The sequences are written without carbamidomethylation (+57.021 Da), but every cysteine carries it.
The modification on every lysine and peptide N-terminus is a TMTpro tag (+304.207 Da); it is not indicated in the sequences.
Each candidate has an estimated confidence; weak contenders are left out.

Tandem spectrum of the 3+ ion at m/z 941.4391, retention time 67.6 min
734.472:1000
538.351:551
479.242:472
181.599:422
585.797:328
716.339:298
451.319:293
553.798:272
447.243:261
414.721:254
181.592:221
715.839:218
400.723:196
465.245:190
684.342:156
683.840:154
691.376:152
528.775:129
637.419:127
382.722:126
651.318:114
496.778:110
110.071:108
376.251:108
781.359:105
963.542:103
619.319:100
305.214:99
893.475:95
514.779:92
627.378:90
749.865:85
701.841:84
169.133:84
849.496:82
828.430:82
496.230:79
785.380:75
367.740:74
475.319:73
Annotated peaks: {"y1+ +K": 451.319, "y2+ +S": 538.351, "y3+ +V": 637.419, "y4+ +P": 734.472, "y4++": 367.740, "y5+ +D": 849.496, "y6+ +N": 963.542, "b1+ +A": 376.251, "b2+ +V": 475.319, "b4-H3PO4+": 691.376, "b5-H3PO4+": 828.430, "b5-H3PO4++": 414.721, "b6-H3PO4++": 479.242, "b7-H3PO4++": 528.775, "b8-H3PO4++": 585.797, "b9-H3PO4++": 651.318, "b10-H3PO4++": 715.839, "b11-H3PO4++": 781.359, "imm. H": 110.071, "intact tag": 305.214, "b10-H3PO4++ isotope": 716.339}
Peptide call: AVS[Phospho]M[Oxidation]HEVNMEMAENDPVSK (99%)
Calculated monoisotopic mass: 2821.2983 Da | Precursor error: -1.0 ppm | Share of listed intensity explained: 62% | Bonds covered: 8 of 18 | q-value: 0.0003 | Neutral mass: 2821.295 Da | Order not fixed by the main ion series: S3-E13

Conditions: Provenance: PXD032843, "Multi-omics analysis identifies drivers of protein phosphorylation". The material is from Mus musculus. Recorded for this sample: strain: Collaborative Cross strains (mixed in multiplex); material: heart; treatment: fasted 6 hours; extract: Fe-NTA phosphopeptide enrichment; multiplexed samples: male and female mice of 58 Collaborative Cross strains plus pooled reference. Proteins were subjected to digestion with trypsin. Frag. method: HCD.